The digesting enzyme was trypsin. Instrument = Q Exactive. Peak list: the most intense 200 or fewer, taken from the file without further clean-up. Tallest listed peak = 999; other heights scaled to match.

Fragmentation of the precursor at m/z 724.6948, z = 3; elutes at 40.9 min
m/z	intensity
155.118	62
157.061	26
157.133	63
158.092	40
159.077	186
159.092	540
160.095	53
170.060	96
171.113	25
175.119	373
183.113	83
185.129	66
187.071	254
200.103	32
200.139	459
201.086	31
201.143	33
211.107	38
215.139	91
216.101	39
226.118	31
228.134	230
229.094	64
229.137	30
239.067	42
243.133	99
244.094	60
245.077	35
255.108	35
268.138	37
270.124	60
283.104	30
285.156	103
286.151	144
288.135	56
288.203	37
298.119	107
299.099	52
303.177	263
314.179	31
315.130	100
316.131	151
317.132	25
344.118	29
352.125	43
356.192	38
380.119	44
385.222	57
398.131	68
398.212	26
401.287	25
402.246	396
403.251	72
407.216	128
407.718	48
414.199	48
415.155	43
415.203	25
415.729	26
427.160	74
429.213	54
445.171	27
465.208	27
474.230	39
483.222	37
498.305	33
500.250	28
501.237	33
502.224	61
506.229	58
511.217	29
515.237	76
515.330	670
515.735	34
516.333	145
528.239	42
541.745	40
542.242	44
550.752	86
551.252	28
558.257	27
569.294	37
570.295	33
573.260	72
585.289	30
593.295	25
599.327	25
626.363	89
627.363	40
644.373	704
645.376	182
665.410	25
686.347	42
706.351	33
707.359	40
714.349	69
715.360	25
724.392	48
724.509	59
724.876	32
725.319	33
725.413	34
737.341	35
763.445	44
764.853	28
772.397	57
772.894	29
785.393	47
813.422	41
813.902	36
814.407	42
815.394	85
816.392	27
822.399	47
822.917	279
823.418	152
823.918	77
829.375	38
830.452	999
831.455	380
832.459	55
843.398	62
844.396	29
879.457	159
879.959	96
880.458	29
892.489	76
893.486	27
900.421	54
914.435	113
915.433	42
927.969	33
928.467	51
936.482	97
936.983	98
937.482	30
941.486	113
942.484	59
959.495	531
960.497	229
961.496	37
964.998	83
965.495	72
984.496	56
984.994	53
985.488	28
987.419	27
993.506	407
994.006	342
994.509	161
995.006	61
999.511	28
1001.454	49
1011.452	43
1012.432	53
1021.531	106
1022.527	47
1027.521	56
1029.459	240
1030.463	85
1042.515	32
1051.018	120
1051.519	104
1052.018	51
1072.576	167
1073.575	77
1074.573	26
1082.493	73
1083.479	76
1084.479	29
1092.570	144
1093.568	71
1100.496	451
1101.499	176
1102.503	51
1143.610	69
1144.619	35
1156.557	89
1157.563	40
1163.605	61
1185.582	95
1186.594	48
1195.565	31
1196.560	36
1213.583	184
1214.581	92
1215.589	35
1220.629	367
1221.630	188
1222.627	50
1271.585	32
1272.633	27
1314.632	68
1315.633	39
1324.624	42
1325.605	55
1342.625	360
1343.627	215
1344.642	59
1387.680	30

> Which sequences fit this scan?
ADGGNITRDEALEWELVQR
Match confidence: secure

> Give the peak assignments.
175.119: y(1) +R; 303.177: y(2) +Q; 402.246: y(3) +V; 515.330: y(4) +L; 644.373: y(5) +E; 830.452: y(6) +W; 415.729: y(6) 2+; 959.495: y(7) +E; 1072.576: y(8) +L; 1143.610: y(9) +A; 1387.680: y(11) +DE; 772.397: y(12) 2+ +R; 822.917: y(13) 2+ +T; 879.457: y(14) 2+ +I; 936.482: y(15) 2+ +N; 964.998: y(16) 2+ +G; 993.506: y(17) 2+ +G; 1051.018: y(18) 2+ +D; 187.071: b(2) +AD; 244.094: b(3) +G; 415.155: b(5) +GN; 528.239: b(6) +I; 785.393: b(8) +TR; 900.421: b(9) +D; 1029.459: b(10) +E; 515.237: b(10) 2+; 1100.496: b(11) +A; 550.752: b(11) 2+; 1213.583: b(12) +L; 1342.625: b(13) +E; 764.853: b(14) 2+ +W; 829.375: b(15) 2+ +E; 158.092: y(1)-NH3; 286.151: y(2)-NH3; 385.222: y(3)-NH3; 498.305: y(4)-NH3; 626.363: y(5)-H2O; 314.179: y(5)-NH3 2+; 813.422: y(6)-NH3; 407.216: y(6)-NH3 2+; 941.486: y(7)-H2O; 814.407: y(13)-NH3 2+; 927.969: y(15)-NH3 2+; 984.496: y(17)-H2O 2+; 1042.515: y(18)-NH3 2+; 283.104: b(4)-H2O; 398.131: b(5)-NH3; 511.217: b(6)-NH3; 1011.452: b(10)-H2O; 1012.432: b(10)-NH3; 506.229: b(10)-H2O 2+; 1082.493: b(11)-H2O; 1083.479: b(11)-NH3; 541.745: b(11)-H2O 2+; 542.242: b(11)-NH3 2+; 1195.565: b(12)-H2O; 1196.560: b(12)-NH3; 1324.624: b(13)-H2O; 1325.605: b(13)-NH3; 159.077: a(2); 500.250: a(6); 1185.582: a(12); 1314.632: a(13); 157.133: internal AL-CO; 185.129: internal AL; 200.139: internal NI-CO; 201.086: internal EA; 215.139: internal IT; 228.134: internal NI; 229.094: internal GGN; 243.133: internal LE; 245.077: internal DE; 285.156: internal GNI; 288.135: internal EW-CO; 298.119: internal EW-H2O; 316.131: internal EW; 344.118: internal DGGN; 427.160: internal EWE-H2O; 429.213: internal LEW; 445.171: internal EWE; 502.224: internal TRDE; 558.257: internal LEWE; 159.092: Imm-W; 160.095: Imm-W isotope; 201.143: internal NI-CO isotope; 229.137: internal NI isotope; 317.132: internal EW isotope; 403.251: y(3) isotope; 407.718: y(6)-NH3 2+ isotope; 515.735: b(10) 2+ isotope; 516.333: y(4) isotope; 551.252: b(11) 2+ isotope; 627.363: y(5)-H2O isotope; 645.376: y(5) isotope; 772.894: y(12) 2+ isotope; 823.418: y(13) 2+ isotope; 823.918: y(13) 2+ 2nd isotope; 831.455: y(6) isotope; 832.459: y(6) 2nd isotope; 879.959: y(14) 2+ isotope; 880.458: y(14) 2+ 2nd isotope; 928.467: y(15)-NH3 2+ isotope; 936.983: y(15) 2+ isotope; 937.482: y(15) 2+ 2nd isotope; 942.484: y(7)-H2O isotope; 960.497: y(7) isotope; 961.496: y(7) 2nd isotope; 965.495: y(16) 2+ isotope; 984.994: y(17)-H2O 2+ isotope; 985.488: y(17)-H2O 2+ 2nd isotope; 994.006: y(17) 2+ isotope; 994.509: y(17) 2+ 2nd isotope; 995.006: y(17) 2+ 3rd isotope; 1030.463: b(10) isotope; 1051.519: y(18) 2+ isotope; 1052.018: y(18) 2+ 2nd isotope; 1073.575: y(8) isotope; 1074.573: y(8) 2nd isotope; 1084.479: b(11)-NH3 isotope; 1101.499: b(11) isotope; 1102.503: b(11) 2nd isotope; 1144.619: y(9) isotope; 1186.594: a(12) isotope; 1214.581: b(12) isotope; 1215.589: b(12) 2nd isotope; 1315.633: a(13) isotope; 1343.627: b(13) isotope; 1344.642: b(13) 2nd isotope
Probable co-eluting peptide: DAQVLGLSTDSEFVHHAWR [z=3] - 315.130: b(3); 414.199: b(4); 569.294: y(4); 706.351: y(5)